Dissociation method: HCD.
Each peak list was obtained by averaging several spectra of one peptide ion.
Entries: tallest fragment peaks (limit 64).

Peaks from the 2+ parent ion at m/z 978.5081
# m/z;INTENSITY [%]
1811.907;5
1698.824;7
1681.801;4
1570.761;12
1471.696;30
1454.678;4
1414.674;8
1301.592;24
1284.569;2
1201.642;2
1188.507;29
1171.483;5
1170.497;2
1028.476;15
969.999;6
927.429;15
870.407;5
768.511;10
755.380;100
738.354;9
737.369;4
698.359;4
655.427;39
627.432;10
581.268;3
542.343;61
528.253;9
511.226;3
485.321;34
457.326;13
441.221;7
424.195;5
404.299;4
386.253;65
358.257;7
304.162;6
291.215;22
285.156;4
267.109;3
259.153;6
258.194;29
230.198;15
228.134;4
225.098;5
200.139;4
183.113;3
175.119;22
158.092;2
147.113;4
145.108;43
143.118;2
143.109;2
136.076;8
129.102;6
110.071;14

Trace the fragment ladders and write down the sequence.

The precursor m/z of 978.5081 at charge 2+ translates to a neutral mass of 1955.002 Da.

y ions in order from the C-terminus, measured from water plus a proton (19.018):
y1 175.119: +156.101 = R
y2 304.162: +129.043 = E
y3 441.221: +137.059 = H
y4 528.253: +87.032 = S
y6 698.359: +170.106 = a gap (could be A + V, or G + L/I, in either order)
y7 755.380: +57.021 = G
y8 870.407: +115.027 = D
y9 927.429: +57.022 = G
y10 1028.476: +101.047 = T
y ion 1188.507: +160.031 = a gap (could be C + G, in either order)
y ion 1301.592: +113.085 = L/I
y ion 1414.674: +113.082 = L/I
y ion 1471.696: +57.022 = G
y ion 1570.761: +99.065 = V
y ion 1698.824: +128.063 = Q
Difference between MH+ and the last y ion: 257.18 = L/I with the terminal +144.10

b series, read from the N-terminus, starting from a proton (1.007):
b1 258.194: +257.187 = L/I with the terminal +144.10
b2 386.253: +128.059 = Q
b3 485.321: +99.068 = V
b4 542.343: +57.022 = G
b5 655.427: +113.084 = L/I
b6 768.511: +113.084 = L/I
b ion 1201.642: +433.131 = residues not identified by this step

These singly charged ions give only part of the sequence: (+144.10)-LQVGLL{160.031}TGDG{170.106}SHER. L = Leu or Ile.

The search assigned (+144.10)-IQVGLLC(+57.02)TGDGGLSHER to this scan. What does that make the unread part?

C(+57.02) weighs 160.031, for the gap of 160.031.
GL weighs 170.106, for the gap of 170.106.
The peptide's calculated mass is 1955.002 Da.

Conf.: 99%
Peak assignments: y7 at 755.380 | b2 at 386.253 | b4 at 542.343 | tag ion at 145.108 | b5 at 655.427 | b3 at 485.321 | y14 at 1471.696 | y11 at 1188.507 | b1 at 258.194 | y12 at 1301.592 | y1 at 175.119 | a1 at 230.198 | y10 at 1028.476 | y9 at 927.429 | imm H at 110.071 | a3 at 457.326 | y15 at 1570.761 | b6 at 768.511 | a5 at 627.432 | y4 at 528.253 | y7-NH3 at 738.354 | y13 at 1414.674 | y3 at 441.221 | y16 at 1698.824 | a2 at 358.257 | p-NH3²⁺ at 969.999 | y2 at 304.162 | y11-NH3 at 1171.483 | y3-NH3 at 424.195 | int(SH) at 225.098 | y8 at 870.407 | y16-NH3 at 1681.801 | y6 at 698.359 | y7-H2O at 737.369 | y14-NH3 at 1454.678 | int(QVG) at 285.156 | int(QV-CO) at 200.139 | int(QV) at 228.134 | y4-NH3 at 511.226 | int(HE) at 267.109 | y12-NH3 at 1284.569 | y11-H2O at 1170.497 | b10 at 1201.642 | y1-NH3 at 158.092